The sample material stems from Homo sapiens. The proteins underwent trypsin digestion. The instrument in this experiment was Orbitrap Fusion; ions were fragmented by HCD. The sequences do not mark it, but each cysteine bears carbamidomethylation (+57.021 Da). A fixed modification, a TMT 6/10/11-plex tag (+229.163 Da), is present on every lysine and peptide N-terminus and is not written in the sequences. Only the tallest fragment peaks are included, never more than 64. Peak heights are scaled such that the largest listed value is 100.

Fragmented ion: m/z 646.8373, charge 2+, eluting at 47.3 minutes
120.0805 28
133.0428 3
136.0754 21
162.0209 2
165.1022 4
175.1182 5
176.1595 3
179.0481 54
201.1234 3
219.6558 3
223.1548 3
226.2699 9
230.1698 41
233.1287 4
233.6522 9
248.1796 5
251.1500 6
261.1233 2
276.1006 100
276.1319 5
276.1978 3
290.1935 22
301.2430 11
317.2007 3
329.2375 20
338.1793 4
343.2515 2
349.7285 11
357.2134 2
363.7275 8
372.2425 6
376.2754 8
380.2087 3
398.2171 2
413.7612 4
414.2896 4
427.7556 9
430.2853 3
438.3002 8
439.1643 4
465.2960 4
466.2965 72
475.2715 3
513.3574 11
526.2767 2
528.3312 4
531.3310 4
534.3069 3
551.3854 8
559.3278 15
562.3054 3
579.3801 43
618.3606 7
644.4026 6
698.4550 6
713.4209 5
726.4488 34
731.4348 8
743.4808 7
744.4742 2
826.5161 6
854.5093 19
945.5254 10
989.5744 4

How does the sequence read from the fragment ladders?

Neutral precursor mass: 1291.660 Da, from m/z 646.8373 at charge 2+.

Stepping through the y ions from the C-terminus, beginning from water plus a proton (19.018):
y1 179.0481: +160.0303 = C(+57.02)
y2 276.1006: +97.0525 = P
y3 439.1643: +163.0637 = Y
Taking the last y ion from MH+ leaves 853.50 = a stretch of undetermined residues

b ladder, read from the N-terminal end, beginning with a proton (1.007):
b1 329.2375: +328.2302 = V with the terminal +229.16
b2 466.2965: +137.0590 = H
b3 579.3801: +113.0836 = L/I
b4 726.4488: +147.0687 = F
b5 854.5093: +128.0605 = Q
From the last b ion to the whole peptide (MH+, less water): 420.15 = a stretch of undetermined residues

The match is VHLFQYPC (calculated mass 1291.659 Da). The masses do not tell L from I, so that choice is not read from the ladders.

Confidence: high
Ions assigned: 276.1006 = y2, 466.2965 = b2, 179.0481 = y1, 579.3801 = b3, 230.1698 = tag ion, 726.4488 = b4, 120.0805 = Imm-F, 136.0754 = Imm-Y, 329.2375 = b1, 854.5093 = b5, 301.2430 = a1, 427.7556 = b5 2+, 438.3002 = a2, 363.7275 = b4 2+, 551.3854 = a3, 826.5161 = a5, 698.4550 = a4, 251.1500 = int. HL, 276.1319 = int. FQ, 439.1643 = y3, 233.1287 = int. YP-CO, 223.1548 = int. HL-CO, 133.0428 = Imm-C(cam), 261.1233 = int. YP, 526.2767 = int. HLFQ, 398.2171 = int. HLF